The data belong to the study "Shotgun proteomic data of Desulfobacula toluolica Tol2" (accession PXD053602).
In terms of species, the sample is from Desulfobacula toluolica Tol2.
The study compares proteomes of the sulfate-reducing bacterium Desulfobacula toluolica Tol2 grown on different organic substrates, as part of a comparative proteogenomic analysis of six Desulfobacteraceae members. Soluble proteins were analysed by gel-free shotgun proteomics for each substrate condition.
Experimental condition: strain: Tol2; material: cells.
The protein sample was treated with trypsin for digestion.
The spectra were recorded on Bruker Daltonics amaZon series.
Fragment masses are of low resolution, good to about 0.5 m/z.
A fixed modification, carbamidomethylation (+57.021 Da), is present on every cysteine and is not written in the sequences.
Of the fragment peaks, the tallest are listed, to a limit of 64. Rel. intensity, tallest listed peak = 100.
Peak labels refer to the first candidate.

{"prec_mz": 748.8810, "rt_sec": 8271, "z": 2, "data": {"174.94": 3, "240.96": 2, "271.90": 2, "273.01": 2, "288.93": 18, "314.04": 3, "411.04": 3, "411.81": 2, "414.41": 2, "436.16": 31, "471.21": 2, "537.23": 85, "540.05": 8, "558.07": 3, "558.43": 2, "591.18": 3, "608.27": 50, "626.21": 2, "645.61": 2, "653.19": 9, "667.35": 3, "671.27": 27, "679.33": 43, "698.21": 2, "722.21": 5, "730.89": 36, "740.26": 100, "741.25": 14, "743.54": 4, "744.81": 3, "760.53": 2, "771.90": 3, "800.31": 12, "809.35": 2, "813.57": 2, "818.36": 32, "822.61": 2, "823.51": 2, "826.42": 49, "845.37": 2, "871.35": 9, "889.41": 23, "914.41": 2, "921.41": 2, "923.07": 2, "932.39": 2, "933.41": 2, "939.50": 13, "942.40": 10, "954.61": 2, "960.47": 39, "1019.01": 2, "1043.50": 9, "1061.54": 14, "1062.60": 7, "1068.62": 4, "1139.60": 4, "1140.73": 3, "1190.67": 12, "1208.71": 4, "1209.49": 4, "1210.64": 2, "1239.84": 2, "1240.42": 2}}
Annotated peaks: y_1 = 174.94; b_2-H2O = 240.96; b_4-H2O = 411.04; y_3 = 436.16; y_4 = 537.23; b_5-H2O = 540.05; b_5 = 558.07; y_5-NH3 = 591.18; y_5 = 608.27; b_6-H2O = 653.19; b_6 = 671.27; y_6 = 679.33; parent-H2O²⁺ = 740.26; b_7-H2O = 800.31; y_7-NH3 = 809.35; b_7 = 818.36; y_7 = 826.42; b_8-H2O = 871.35; b_8 = 889.41; a_9 = 932.39; y_8 = 939.50; b_9-H2O = 942.40; b_9 = 960.47; b_10-H2O = 1043.50; b_10 = 1061.54; b_10 13C = 1062.60; y_9 = 1068.62; y_10 = 1139.60; b_11-H2O = 1190.67; b_11 = 1208.71
Possible sequences:
1. EEVAELFAATFNR, probability 0.99
Elemental formula: C67H101N17O22
Calculated mass: 1495.7307 Da
Error: +11.2 ppm
Bonds covered: 10 of 12
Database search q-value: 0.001
Stretches of unproven order: E1-V3